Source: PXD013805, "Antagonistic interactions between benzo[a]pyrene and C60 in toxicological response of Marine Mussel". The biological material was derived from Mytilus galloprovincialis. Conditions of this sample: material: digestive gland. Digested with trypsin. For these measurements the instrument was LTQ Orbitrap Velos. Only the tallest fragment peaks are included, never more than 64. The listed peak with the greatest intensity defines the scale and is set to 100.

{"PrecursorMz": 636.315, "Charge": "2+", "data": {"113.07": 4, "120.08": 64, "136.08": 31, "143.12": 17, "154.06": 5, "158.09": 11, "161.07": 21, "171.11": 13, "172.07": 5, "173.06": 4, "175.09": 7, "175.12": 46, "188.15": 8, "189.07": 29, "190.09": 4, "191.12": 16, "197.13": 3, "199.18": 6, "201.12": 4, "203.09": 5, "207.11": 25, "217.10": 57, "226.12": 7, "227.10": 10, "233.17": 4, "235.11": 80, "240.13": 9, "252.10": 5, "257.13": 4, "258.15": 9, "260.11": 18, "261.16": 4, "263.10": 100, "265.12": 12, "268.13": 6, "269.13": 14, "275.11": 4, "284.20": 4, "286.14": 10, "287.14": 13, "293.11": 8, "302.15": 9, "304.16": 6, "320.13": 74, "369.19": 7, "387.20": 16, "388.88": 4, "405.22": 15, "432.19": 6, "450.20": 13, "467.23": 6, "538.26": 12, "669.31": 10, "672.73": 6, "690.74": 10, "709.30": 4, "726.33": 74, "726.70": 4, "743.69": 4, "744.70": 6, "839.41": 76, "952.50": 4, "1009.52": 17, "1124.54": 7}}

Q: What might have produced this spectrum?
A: FDGILGMAYER (prob. 0.99)

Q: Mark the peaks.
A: y_1 at 175.12, y_2 at 304.16, y_3 at 467.23, y_4 at 538.26, y_5 at 669.31, y_6 at 726.33, y_7 at 839.41, y_8 at 952.50, y_9 at 1009.52, y_10 at 1124.54, b_2 at 263.10, b_3 at 320.13, y_1-NH3 at 158.09, y_2-NH3 at 287.14, y_3-NH3 at 450.20, y_6-NH3 at 709.30, a_2 at 235.11, internal GI-CO at 143.12, internal GM-CO at 161.07, internal GI at 171.11, internal DG at 173.06, internal MA-CO at 175.09, internal GM at 189.07, internal MA at 203.09, internal GMA at 260.11, internal YE-CO at 265.12, internal YE-H2O at 275.11, internal GIL at 284.20, internal DGI at 286.14, internal YE at 293.11, internal LGM at 302.15, imm. F at 120.08, imm. Y at 136.08

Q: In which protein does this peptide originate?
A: Cathepsin D (MGAL_10B023626, A0A8B6D4C8), residues 174 to 184.

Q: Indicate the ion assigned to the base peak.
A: Ion: b_2. m/z: 263.10. Corresponds to the first 2 residues (FD), charge 1+.

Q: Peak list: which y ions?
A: y1, y2, y3, y4, y5, y6, y7, y8, y9 and y10.

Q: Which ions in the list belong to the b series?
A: b2 and b3.